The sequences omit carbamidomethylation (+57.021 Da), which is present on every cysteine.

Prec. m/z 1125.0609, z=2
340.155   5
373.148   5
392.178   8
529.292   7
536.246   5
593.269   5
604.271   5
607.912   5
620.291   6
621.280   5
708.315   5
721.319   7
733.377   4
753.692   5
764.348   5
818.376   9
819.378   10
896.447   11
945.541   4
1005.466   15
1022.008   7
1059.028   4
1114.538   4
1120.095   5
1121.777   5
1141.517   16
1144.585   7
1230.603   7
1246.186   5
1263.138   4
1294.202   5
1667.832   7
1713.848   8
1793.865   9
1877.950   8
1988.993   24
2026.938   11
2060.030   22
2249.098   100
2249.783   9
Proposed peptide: LDYLDLYLVHWPQGFQAGN
Conf.: confident
Modified residues: none
Molecular formula: C107H149N25O29
Monoisotopic mass: 2248.0953 Da
Mass error: +5.3 ppm
Intensity explained: 59%
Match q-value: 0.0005
Protein: Aldo-keto reductase family 1 member B7 (Akr1b7, P21300)
Location: 102-120
Peptide ends: one end was not made by the enzyme
Stretches of unproven order: L1-Y3, L4-D5, L8-V9, H10-W11, F15-Q16
Assigned peaks: 536.246 y5; 593.269 y6; 721.319 y7; 818.376 y8; 1141.517 y10; 392.178 b3; 620.291 b5; 733.377 b6; 896.447 b7; 1713.848 b14; 1988.993 b16; 2060.030 b17; 1059.028 b18++; 1022.008 b17-NH3++; 2249.098 p

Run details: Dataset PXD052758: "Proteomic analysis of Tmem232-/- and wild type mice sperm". Species sampled: Mus musculus. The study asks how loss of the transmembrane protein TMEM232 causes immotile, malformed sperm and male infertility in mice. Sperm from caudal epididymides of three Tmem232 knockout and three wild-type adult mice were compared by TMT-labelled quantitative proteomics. Conditions of this sample: material: sperm from caudal epididymis; time: 8 weeks old; multiplexed genotypes: Tmem232 knockout and wild type. The peptides come from proteins digested with trypsin. The instrument in this experiment was timsTOF Pro. Note that fragments of known charge are reported as if singly charged.